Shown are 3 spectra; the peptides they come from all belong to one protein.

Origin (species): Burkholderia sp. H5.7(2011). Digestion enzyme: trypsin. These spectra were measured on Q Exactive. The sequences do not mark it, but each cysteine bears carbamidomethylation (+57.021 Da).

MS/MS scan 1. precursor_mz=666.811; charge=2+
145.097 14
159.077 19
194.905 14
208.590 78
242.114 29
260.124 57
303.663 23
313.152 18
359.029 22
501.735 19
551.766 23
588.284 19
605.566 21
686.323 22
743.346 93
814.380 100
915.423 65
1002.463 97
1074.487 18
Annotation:
686.323 → y(6)
743.346 → y(7)
814.380 → y(8)
915.423 → y(9)
1002.463 → y(10)
501.735 → y(10)^2
159.077 → b(2)
260.124 → b(3)
242.114 → b(3)-H2O
313.152 → b(4)-H2O
Rank 1: SATASTAGGHTSER
Certainty: near certain
Alternative assignments: none in contention

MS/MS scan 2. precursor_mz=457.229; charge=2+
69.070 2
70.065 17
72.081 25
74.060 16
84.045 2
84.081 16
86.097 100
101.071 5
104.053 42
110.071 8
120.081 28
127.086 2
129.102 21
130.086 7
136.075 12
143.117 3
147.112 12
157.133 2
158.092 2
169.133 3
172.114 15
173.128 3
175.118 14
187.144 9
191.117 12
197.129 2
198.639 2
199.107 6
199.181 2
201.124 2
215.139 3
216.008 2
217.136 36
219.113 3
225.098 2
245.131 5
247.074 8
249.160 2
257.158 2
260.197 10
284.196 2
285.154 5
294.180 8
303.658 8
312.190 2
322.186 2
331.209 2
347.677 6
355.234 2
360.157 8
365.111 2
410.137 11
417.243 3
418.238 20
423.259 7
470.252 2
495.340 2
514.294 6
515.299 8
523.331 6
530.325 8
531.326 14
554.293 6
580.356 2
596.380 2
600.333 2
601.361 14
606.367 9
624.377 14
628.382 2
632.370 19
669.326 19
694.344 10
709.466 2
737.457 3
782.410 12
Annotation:
147.112 → y(1)
260.197 → y(2)
423.259 → y(3)
554.293 → y(4)
669.326 → y(5)
782.410 → y(6)
245.131 → b(2)
360.157 → b(3)
129.102 → y(1)-H2O
130.086 → y(1)-NH3
217.136 → a(2)
410.137 → DMY internal
84.081 → immonium K-NH3
86.097 → immonium L/I
104.053 → immonium M
136.075 → immonium Y
Rank 1: MLDMYLK
Certainty: near certain
Alternative assignments: none in contention

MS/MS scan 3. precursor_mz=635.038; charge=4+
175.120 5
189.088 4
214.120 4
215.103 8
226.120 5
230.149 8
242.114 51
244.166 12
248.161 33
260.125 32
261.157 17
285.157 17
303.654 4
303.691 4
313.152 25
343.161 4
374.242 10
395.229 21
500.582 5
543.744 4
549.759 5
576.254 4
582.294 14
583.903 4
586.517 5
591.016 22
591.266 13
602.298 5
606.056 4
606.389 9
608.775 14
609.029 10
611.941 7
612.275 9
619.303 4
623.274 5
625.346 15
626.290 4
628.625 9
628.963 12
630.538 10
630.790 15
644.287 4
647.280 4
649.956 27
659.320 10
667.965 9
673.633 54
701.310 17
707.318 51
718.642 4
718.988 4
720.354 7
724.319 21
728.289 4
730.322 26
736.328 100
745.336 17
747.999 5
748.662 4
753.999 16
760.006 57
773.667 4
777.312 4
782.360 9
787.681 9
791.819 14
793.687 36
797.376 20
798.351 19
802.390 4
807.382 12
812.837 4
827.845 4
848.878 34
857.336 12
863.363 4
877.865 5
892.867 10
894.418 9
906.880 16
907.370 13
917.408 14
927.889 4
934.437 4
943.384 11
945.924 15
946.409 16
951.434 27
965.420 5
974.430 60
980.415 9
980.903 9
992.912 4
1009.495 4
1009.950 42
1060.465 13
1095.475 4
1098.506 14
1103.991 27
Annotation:
248.161 → y(2)
395.229 → y(3)
625.346 → y(5)
934.437 → y(8)
798.351 → y(13)^2
848.878 → y(14)^2
917.408 → y(15)^2
611.941 → y(15)^3
945.924 → y(16)^2
974.430 → y(17)^2
649.956 → y(17)^3
1009.950 → y(18)^2
673.633 → y(18)^3
1060.465 → y(19)^2
707.318 → y(19)^3
1103.991 → y(20)^2
736.328 → y(20)^3
760.006 → y(21)^3
793.687 → y(22)^3
260.125 → b(3)
230.149 → y(2)-H2O
965.420 → y(17)-H2O^2
1095.475 → y(20)-NH3^2
242.114 → b(3)-H2O
313.152 → b(4)-H2O
630.538 → precursor-H2O^4
189.088 → ST internal
612.275 → y(15)^3 13C
630.790 → precursor-H2O^4 13C
Rank 1: SATASTAGGHTSERCEHGDMVFTK
Certainty: near certain
Alternative assignments: none in contention

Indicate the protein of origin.
Type VI secretion system tube protein Hcp (hcp, A0A106IEA9, Burkholderia ubonensis).

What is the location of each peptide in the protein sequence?
MLDMYLK (1-7), SATASTAGGHTSER (40-53), SATASTAGGHTSERCEHGDMVFTK (40-63).

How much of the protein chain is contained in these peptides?
31 out of 167 residues (19%).